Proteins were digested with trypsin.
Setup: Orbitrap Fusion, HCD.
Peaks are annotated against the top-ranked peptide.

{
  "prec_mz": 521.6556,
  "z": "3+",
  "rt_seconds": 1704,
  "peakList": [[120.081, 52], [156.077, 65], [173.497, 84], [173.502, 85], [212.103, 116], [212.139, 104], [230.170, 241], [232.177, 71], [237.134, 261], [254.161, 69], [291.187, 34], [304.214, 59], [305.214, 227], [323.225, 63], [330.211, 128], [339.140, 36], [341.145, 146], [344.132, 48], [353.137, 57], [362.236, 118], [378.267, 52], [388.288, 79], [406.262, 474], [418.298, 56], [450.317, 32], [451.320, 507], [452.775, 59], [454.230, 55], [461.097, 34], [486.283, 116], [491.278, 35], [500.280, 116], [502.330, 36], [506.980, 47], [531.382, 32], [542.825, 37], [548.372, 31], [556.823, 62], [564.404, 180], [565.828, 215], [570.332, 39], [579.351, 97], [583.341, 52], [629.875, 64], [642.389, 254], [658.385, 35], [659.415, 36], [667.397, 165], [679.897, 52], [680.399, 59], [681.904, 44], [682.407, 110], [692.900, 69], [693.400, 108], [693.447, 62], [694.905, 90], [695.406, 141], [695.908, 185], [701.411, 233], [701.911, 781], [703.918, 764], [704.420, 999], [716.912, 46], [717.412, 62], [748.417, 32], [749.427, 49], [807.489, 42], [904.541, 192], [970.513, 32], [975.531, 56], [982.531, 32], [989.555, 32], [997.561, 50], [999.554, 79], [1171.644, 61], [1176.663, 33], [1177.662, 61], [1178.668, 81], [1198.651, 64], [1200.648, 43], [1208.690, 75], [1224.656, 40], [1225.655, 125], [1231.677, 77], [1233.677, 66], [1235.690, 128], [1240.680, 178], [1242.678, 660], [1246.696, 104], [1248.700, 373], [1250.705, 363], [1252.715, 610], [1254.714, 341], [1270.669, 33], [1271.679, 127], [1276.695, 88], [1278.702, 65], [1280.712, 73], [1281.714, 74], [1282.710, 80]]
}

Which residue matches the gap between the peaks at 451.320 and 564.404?
Gap 113.084: leucine or isoleucine (L/I), residue mass 113.084.

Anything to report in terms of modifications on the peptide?
Yes, it carries a TMTpro tag on the N-terminus and a TMTpro tag on K8.

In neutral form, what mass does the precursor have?
(m/z − 1.00728) × 3 = 1561.945 Da.

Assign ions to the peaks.
451.320 = y1 | 406.262 = b1 | 642.389 = b3-NH3 | 305.214 = whole tag | 904.541 = y5 | 564.404 = y2 | 330.211 = b3^2 | 500.280 = b6^2 | 579.351 = y7^2 | 999.554 = b6 | 556.823 = b7^2 | 693.447 = y3 | 452.775 = y5^2 | 378.267 = a1 | 807.489 = y4 | 659.415 = b3 | 491.278 = b6-H2O^2 | 982.531 = b6-NH3

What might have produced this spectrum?
#1 [TMTpro]-TPRPNELK[TMTpro]: 0.99

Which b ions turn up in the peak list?
b1, b3, b6 and b7.

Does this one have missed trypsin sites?
No.